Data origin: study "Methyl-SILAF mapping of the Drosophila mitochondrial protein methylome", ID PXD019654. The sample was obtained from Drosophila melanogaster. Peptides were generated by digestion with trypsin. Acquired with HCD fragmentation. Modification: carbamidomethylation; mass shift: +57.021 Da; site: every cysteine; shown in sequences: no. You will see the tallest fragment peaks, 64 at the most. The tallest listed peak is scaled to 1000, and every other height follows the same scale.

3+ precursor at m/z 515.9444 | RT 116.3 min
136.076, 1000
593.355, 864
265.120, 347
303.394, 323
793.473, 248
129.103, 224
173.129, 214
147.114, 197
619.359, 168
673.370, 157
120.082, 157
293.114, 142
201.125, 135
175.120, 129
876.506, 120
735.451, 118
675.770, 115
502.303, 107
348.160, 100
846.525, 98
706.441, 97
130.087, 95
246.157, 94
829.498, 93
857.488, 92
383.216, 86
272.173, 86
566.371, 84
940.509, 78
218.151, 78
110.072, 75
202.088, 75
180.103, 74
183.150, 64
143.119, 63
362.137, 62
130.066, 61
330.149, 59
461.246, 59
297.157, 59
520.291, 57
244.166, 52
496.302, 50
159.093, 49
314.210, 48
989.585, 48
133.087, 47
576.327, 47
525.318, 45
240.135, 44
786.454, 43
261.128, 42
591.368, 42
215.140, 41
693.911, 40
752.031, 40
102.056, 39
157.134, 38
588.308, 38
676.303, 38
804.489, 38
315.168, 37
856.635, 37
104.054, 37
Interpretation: YESILM[+15.9949]SLPLHAR
Confidence: 99%
PTMs: oxidation on M6; Monoisotopic mass: 1544.8021 Da; Share of listed intensity explained: 56%; Backbone bonds with an ion: 9 of 12; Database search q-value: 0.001; Protein's organism: Drosophila melanogaster; Measured neutral mass: 1544.811 Da; Stretches of unproven order: Y1-E2, S3-L5
Peak assignments: 175.120 [y1], 246.157 [y2], 383.216 [y3], 496.302 [y4], 593.355 [y5], 706.441 [y6], 793.473 [y7], 940.509 [y8], 293.114 [b2], 576.327 [y5-NH3], 876.506 [y8-CH4SO], 362.137 [b3-H2O], 588.308 [b5-H2O], 265.120 [a2], 173.129 [int SI-CO], 201.125 [int SI], 261.128 [int LM[+15.9949]], 314.210 [int SIL], 330.149 [int LM[+15.9949]S-H2O], 348.160 [int LM[+15.9949]S], 461.246 [int SILM[+15.9949]], 102.056 [imm E], 104.054 [imm M], 110.072 [imm H], 136.076 [imm Y]